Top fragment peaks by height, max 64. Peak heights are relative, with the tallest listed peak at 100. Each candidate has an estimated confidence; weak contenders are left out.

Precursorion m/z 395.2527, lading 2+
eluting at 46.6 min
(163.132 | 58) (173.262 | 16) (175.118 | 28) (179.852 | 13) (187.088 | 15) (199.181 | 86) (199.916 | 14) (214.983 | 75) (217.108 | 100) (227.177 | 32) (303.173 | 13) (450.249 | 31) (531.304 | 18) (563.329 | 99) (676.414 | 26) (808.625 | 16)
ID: IILFGAR
Probability correct: 0.99
PTMs: none | Molecular formula: C38H64N10O8 | Monoisotopic mass: 788.4909 Da | Precursor error: -0.0 ppm | Cleavages seen: 5 of 6 | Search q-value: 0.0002 | Taxon: Mycobacterium tuberculosis | Precursor neutral mass: 788.491 Da | Order not fixed by the main ion series: G5-A6
Annotated peaks:
y_1 175.12
y_3 303.17
y_4 450.25
y_5 563.33
y_6 676.41
b_2 227.18
a_2 199.18

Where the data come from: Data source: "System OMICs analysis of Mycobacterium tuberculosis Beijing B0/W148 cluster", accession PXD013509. Species of origin: Mycobacterium tuberculosis. The sample: material: cells; medium: Middlebrook 7H9 with OADC; extract: whole-cell lysate, in-gel trypsin digest. Digest: trypsin. The peptides were measured on Q Exactive.